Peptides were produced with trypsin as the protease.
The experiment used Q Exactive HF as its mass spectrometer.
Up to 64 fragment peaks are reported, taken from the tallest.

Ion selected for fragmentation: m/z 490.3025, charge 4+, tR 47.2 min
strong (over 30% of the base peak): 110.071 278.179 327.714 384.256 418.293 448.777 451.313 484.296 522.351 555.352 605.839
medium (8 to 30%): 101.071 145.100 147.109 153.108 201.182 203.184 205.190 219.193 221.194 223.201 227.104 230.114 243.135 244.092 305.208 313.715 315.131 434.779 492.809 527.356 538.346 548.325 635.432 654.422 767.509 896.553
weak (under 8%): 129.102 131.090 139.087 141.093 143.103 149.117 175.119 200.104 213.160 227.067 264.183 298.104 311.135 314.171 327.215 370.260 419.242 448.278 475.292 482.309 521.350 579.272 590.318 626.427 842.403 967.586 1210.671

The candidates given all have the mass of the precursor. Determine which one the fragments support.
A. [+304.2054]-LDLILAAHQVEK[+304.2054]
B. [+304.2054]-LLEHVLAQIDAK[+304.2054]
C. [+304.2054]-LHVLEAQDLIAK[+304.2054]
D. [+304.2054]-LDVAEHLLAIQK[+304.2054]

Candidate C.

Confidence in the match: confident, 99%
Marked peaks: 451.313: y1 | 522.351: y2 | 635.432: y3 | 418.293: b1 | 555.352: b2 | 278.179: b2++ | 654.422: b3 | 327.714: b3++ | 767.509: b4 | 384.256: b4++ | 896.553: b5 | 448.777: b5++ | 967.586: b6 | 484.296: b6++ | 548.325: b7++ | 1210.671: b8 | 605.839: b8++ | 475.292: b6-H2O++ | 527.356: a2 | 626.427: a3 | 200.104: internal AQ | 213.160: internal VL | 243.135: internal LE | 244.092: internal QD | 314.171: internal LEA | 315.131: internal AQD | 101.071: Q immonium | 110.071: H immonium